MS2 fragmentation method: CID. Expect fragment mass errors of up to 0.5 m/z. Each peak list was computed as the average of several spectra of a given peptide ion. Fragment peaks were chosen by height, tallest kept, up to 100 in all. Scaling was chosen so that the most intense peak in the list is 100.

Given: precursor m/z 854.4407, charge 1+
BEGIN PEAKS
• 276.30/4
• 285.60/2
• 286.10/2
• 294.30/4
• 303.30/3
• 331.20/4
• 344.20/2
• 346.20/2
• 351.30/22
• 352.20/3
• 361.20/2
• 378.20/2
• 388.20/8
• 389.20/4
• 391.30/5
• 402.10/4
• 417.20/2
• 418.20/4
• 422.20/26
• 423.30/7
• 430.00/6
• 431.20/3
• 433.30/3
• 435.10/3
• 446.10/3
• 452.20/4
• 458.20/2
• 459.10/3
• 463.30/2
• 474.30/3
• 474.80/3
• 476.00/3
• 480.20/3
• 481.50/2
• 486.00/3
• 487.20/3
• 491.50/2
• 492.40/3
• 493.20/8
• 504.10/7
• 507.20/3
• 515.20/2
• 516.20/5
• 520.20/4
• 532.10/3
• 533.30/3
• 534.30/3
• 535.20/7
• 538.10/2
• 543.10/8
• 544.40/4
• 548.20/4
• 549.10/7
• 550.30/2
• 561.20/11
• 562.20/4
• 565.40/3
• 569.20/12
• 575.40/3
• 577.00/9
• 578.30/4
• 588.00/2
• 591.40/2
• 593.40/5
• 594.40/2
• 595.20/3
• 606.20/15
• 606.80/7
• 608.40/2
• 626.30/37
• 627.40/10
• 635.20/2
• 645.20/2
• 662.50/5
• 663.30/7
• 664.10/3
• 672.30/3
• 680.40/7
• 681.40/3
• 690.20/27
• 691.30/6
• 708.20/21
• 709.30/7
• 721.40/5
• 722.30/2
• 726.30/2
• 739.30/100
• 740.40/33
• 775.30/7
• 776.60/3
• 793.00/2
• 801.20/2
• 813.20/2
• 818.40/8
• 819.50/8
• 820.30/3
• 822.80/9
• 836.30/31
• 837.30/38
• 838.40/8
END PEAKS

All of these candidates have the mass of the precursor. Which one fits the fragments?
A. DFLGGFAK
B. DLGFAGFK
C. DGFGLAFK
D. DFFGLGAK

The answer is DLGFAGFK, option B. b and y ions that find a matching peak: 4 for A, 11 for B, 5 for C and 3 for D.

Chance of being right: 99%
Peak annotations: [(422.20, "y4"), (423.30, "y4 13C"), (561.20, "b6"), (562.20, "b6 13C"), (569.20, "y5"), (626.30, "y6"), (627.40, "y6 13C"), (690.20, "b7-18"), (691.30, "b7-18 13C"), (708.20, "b7"), (709.30, "b7 13C"), (739.30, "y7"), (740.40, "y7 13C"), (836.30, "parent-18"), (837.30, "parent-17")]